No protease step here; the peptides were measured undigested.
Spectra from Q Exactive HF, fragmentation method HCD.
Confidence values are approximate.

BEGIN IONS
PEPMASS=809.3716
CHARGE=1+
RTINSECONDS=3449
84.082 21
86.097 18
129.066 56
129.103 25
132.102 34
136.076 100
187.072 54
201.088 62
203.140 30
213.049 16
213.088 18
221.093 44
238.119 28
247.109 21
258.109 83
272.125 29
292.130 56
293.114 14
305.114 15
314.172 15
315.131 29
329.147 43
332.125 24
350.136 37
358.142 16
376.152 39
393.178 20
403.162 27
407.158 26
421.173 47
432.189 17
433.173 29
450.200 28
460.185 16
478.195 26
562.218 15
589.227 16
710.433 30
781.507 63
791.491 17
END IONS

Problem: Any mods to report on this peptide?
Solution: No, there is none to report.

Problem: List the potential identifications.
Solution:
#1 GEYGAEAL	almost certain, 99%

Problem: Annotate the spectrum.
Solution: y(1) = 132.102 | y(2) = 203.140 | b(2) = 187.072 | b(3) = 350.136 | b(4) = 407.158 | b(5) = 478.195 | y(3)-H2O = 314.172 | b(5)-H2O = 460.185 | b(6)-H2O = 589.227 | a(5) = 450.200 | internal GAE = 258.109 | internal AEA = 272.125 | internal YGA = 292.130 | internal GAEA = 329.147 | internal EYGA = 421.173 | imm L/I = 86.097 | imm Y = 136.076

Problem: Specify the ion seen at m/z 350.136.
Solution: The ion at m/z 350.136 is b(3), corresponding to the first 3 residues (GEY), charge 1+.

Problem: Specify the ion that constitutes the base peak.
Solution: The annotation at m/z 136.076 is imm Y, which stands for the immonium ion of tyrosine.